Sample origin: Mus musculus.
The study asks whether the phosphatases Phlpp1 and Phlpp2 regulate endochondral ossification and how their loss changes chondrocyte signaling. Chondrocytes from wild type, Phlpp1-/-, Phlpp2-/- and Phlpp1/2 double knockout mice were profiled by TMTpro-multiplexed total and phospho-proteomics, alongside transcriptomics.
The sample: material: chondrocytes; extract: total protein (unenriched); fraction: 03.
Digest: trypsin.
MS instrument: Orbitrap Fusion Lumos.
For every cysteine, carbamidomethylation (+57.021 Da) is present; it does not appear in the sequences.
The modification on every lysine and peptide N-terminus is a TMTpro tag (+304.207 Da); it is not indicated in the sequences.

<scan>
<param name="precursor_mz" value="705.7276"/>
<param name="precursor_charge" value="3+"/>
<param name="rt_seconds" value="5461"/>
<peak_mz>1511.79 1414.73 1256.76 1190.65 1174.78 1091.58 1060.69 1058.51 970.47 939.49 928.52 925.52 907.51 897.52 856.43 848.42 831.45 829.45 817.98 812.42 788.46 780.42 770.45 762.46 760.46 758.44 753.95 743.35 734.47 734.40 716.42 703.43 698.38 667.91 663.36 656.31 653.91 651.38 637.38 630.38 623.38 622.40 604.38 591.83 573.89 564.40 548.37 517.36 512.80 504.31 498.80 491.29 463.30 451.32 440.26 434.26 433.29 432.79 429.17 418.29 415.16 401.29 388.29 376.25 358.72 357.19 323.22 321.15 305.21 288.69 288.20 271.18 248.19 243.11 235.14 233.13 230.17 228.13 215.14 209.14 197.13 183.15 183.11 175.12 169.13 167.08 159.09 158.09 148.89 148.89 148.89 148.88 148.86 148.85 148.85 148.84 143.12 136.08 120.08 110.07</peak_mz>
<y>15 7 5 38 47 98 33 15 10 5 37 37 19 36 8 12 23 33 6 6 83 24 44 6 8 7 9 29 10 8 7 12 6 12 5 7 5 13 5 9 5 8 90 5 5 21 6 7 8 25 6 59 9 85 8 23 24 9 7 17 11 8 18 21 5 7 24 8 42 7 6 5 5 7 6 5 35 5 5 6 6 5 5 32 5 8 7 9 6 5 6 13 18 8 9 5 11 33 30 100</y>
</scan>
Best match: WLPSHVYVNQGEILR (99%)
Formula: C92[13C]7H152N24[15N]2O25; Calculated monoisotopic mass: 2114.1597 Da; Precursor mass error: +0.6 ppm; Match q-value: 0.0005; Source protein: Prostate tumor-overexpressed gene 1 protein homolog (Ptov1, Q91VU8); Residues: 280-294; Neutral mass: 2114.161 Da
Ion assignments: 175.12 (y(1)), 288.20 (y(2)), 401.29 (y(3)), 829.45 (y(7)), 928.52 (y(8)), 1091.58 (y(9)), 1190.65 (y(10)), 1414.73 (y(12)), 1511.79 (y(13)), 491.29 (b(1)), 604.38 (b(2)), 788.46 (b(4)), 925.52 (b(5)), 512.80 (b(6)^2), 158.09 (y(1)-NH3), 271.18 (y(2)-NH3), 698.38 (y(6)-NH3), 812.42 (y(7)-NH3), 770.45 (b(4)-H2O), 907.51 (b(5)-H2O), 463.30 (a(1)), 760.46 (a(4)), 897.52 (a(5)), 243.11 (int. NQ), 429.17 (int. NQGE), 110.07 (imm H), 136.08 (imm Y), 159.09 (imm W), 305.21 (intact tag)